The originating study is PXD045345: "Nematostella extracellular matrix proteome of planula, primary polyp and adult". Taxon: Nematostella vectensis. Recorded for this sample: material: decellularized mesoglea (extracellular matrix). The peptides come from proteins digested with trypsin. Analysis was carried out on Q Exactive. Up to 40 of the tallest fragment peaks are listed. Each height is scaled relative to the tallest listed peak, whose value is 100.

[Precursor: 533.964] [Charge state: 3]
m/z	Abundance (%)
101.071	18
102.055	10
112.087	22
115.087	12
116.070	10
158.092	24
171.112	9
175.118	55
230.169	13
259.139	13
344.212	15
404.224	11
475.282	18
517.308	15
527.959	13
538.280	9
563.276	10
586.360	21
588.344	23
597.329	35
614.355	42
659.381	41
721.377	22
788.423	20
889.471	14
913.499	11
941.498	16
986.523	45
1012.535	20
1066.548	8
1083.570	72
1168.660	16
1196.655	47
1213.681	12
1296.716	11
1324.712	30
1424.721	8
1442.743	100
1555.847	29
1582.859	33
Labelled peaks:
  175.118 y1
  404.224 y3
  517.308 y4
  588.344 y5
  659.381 y6
  788.423 y7
  889.471 y8
  986.523 y9
  344.212 b1
  614.355 b3
  941.498 b6
  1012.535 b7
  1083.570 b8
  1196.655 b9
  1324.712 b10
  158.092 y1-NH3
  259.139 y2-NH3
  597.329 b3-NH3
  1066.548 b8-NH3
  586.360 a3
  913.499 a6
  1168.660 a9
  1296.716 a10
  527.959 prec-H2O+++
  101.071 imm(Q)
  102.055 imm(E)
  112.087 imm(R-NH3)
  230.169 intact tag
Best candidate: [TMT6plex]-NNRPTEAALQTR (99%)
Calculated monoisotopic mass: 1598.8692 Da
Bond coverage: 10 of 11
Source protein: Clathrin heavy chain (NEMVEDRAFT_v1g163153, A7RVC0)
Location: 573-584
Species: Nematostella vectensis